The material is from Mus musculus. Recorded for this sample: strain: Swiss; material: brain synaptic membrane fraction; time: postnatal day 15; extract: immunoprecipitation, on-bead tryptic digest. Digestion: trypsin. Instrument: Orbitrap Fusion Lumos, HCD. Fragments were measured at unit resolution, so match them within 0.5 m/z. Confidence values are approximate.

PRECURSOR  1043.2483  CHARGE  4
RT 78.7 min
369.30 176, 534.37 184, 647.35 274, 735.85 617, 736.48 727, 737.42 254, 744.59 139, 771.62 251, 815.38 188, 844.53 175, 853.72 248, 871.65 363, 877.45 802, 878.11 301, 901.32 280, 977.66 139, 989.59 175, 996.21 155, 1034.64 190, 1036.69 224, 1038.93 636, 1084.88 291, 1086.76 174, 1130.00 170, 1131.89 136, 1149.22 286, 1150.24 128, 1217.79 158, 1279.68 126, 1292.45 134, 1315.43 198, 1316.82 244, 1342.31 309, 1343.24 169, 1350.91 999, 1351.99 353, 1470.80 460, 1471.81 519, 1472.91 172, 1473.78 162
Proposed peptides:
  NHEEEMKDLRNVSTGDVNVEM(ox)NAAPGVDLTQLLNNMR 0.75
  NHEEEM(ox)KDLRNVSTGDVNVEMNAAPGVDLTQLLNNMR 0.10
Localization is not certain.
Protein: Keratin, type I cytoskeletal 10 (KRT10, P13645) | Position in protein: 286-322 | Organism: Homo sapiens | Observed mass: 4168.964 Da
Annotated peaks under the best match: 534.37 -> y4 | 647.35 -> y5 | 735.85 -> y13(2+) | 771.62 -> y14(2+) | 853.72 -> b22(3+) | 877.45 -> b23(3+) | 989.59 -> y8 | 1038.93 -> p-H2O(4+) | 1084.88 -> b19(2+) | 1149.22 -> b20(2+) or y21-H2O(2+) | 1217.79 -> y10 | 1279.68 -> b22(2+) | 1315.43 -> b23(2+) | 1316.82 -> y11 | 1350.91 -> b24(2+) | 1470.80 -> y13 | 1471.81 -> y13+i